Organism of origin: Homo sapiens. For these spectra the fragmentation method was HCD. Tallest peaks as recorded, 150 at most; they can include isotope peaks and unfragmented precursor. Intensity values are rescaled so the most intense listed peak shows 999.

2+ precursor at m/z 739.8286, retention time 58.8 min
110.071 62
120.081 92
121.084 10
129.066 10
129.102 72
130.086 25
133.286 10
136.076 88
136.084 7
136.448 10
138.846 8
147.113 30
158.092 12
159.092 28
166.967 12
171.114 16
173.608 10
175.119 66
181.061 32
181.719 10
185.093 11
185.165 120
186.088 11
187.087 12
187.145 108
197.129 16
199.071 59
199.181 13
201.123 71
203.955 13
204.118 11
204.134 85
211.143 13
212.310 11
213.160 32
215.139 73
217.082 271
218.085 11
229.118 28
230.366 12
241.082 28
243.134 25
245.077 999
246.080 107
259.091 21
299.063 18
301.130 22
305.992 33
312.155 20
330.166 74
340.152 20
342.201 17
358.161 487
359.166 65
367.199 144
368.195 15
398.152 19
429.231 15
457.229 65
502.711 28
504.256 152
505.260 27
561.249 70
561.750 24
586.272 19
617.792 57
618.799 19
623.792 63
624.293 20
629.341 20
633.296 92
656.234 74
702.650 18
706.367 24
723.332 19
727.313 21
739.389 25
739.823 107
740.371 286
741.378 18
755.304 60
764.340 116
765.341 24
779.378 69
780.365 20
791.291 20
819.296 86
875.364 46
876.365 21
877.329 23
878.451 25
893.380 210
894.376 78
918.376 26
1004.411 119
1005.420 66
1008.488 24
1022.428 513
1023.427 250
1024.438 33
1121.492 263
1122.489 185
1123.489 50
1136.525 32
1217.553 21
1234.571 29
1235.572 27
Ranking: {"DELVEEMEHYGK": "confident"}
Precursor error: +2.1 ppm
Bonds covered: 10 of 11
Protein: Procollagen-lysine,2-oxoglutarate 5-dioxygenase 2 (PLOD2, O00469)
Position in protein: 577-588
Order taken from the database: D1-E2
Explained peaks:
m/z 245.077: b2
m/z 1022.428: y8
m/z 358.161: b3
m/z 217.082: a2
m/z 1121.492: y9
m/z 1023.427: y8+i
m/z 893.380: y7
m/z 1122.489: y9+i
m/z 504.256: y4
m/z 367.199: y3
m/z 185.165: internal-LV-CO
m/z 1004.411: y8-H2O
m/z 764.340: y6
m/z 739.823: precursor²⁺
m/z 246.080: b2+i
m/z 633.296: y5
m/z 136.076: immonium Y
m/z 204.134: y2
m/z 894.376: y7+i
m/z 330.166: a3
m/z 215.139: internal-EL-CO
m/z 129.102: y1-H2O
m/z 201.123: internal-VE-CO
m/z 561.249: y9²⁺
m/z 1005.420: y8-H2O+i
m/z 359.166: b3+i
m/z 457.229: b4
m/z 110.071: immonium H
m/z 617.792: y10²⁺
m/z 1123.489: y9+2i
m/z 875.364: y7-H2O
m/z 1024.438: y8+2i
m/z 213.160: internal-LV
m/z 147.113: y1
m/z 1234.571: y10
m/z 229.118: internal-VE
m/z 241.082: internal-EE-H2O
m/z 502.711: y8-H2O²⁺
m/z 505.260: y4+i
m/z 1235.572: y10+i
m/z 243.134: internal-EL
m/z 130.086: y1-NH3
m/z 561.750: y9²⁺+i
m/z 765.341: y6+i
m/z 301.130: internal-HY
m/z 876.365: y7-H2O+i
m/z 259.091: internal-EE
m/z 1217.553: y10-NH3
m/z 340.152: b3-H2O
m/z 586.272: b5
m/z 398.152: internal-MEH
m/z 342.201: internal-ELV
m/z 429.231: a4
m/z 218.085: a2+i